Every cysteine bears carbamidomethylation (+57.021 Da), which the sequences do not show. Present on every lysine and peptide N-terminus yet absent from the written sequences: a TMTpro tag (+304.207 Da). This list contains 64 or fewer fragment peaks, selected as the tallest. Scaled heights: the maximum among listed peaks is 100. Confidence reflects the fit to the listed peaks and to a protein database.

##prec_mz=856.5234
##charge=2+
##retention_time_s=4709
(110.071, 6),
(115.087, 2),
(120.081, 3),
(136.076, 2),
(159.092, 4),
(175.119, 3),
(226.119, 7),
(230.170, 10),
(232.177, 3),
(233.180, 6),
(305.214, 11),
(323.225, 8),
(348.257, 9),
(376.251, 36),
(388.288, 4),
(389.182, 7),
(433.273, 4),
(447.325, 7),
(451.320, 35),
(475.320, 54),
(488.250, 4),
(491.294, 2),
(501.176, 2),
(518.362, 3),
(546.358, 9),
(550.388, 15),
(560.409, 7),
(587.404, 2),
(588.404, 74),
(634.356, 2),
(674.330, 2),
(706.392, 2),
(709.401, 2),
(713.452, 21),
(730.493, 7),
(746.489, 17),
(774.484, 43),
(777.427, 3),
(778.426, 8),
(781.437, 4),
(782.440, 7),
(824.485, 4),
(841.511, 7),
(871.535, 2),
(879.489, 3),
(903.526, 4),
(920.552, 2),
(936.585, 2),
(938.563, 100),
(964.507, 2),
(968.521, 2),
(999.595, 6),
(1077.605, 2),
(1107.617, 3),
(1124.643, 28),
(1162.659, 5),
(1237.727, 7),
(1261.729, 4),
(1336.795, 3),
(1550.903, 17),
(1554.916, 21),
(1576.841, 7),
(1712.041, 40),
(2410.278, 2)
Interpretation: AVIWPQYVK, secure, 99%
Mods: only the fixed ones
Formula: C71[13C]14H132N14[15N]4O18
Calculated monoisotopic mass: 1711.0318 Da
Cleavages seen: 8 of 8
Measured neutral mass: 1711.032 Da
Annotation: 136.076 (imm Y), 159.092 (imm W), 226.119 (PQ internal), 305.214 (cleaved tag), 348.257 (a1), 376.251 (b1), 389.182 (PQY internal), 447.325 (a2), 451.320 (y1), 475.320 (b2), 488.250 (PQYV internal), 550.388 (y2), 560.409 (a3), 588.404 (b3), 713.452 (y3), 746.489 (a4), 774.484 (b4), 824.485 (y4-17), 841.511 (y4), 871.535 (b5), 938.563 (y5), 999.595 (b6), 1107.617 (y6-17), 1124.643 (y6), 1162.659 (b7), 1237.727 (y7), 1261.729 (b8), 1336.795 (y8), 1712.041 (prec)

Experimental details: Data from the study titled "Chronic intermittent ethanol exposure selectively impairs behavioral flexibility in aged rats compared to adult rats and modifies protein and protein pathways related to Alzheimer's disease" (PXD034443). Taxon: Rattus norvegicus. Recorded for this sample: material: hippocampus; time: aged (70 weeks old at start); tmt mix: ethanol gavage and water gavage rats; fraction: 21. enzyme=trypsin. Run on Q Exactive HF.